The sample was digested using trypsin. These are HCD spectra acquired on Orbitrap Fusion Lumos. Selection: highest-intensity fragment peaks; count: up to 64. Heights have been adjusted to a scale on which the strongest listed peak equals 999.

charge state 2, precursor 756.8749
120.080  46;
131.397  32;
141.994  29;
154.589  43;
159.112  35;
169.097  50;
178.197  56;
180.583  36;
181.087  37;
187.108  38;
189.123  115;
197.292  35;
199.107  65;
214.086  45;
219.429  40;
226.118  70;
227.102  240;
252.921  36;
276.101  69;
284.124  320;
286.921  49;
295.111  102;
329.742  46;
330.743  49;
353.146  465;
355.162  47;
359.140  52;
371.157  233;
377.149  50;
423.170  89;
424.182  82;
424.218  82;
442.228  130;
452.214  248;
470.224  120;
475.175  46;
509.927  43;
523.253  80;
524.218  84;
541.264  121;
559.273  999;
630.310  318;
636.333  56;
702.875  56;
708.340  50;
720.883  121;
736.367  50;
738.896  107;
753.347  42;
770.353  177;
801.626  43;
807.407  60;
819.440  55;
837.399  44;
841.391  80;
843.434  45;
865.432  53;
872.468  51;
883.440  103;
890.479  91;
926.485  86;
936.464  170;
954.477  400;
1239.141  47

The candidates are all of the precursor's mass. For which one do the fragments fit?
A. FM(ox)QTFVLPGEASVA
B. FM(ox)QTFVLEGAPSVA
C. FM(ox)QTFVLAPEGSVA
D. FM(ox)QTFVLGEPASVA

Answer: C
Matched b and y ions: 7 for A, 7 for B, 9 for C and 7 for D.

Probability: 99%
What each peak is:
559.273: y6
954.477: b8
284.124: PEG internal
630.310: y7
371.157: PEGS internal
770.353: b6
936.464: b8-H2O
541.264: y6-H2O
470.224: PEGSV internal
189.123: y2
883.440: b7
295.111: b2
890.479: b8-CH4SO
423.170: b3
926.485: a8
524.218: b4
819.440: b7-CH4SO
865.432: b7-H2O
359.140: M(ox)QT-H2O internal
377.149: M(ox)QT internal
355.162: APEG internal
120.080: immonium F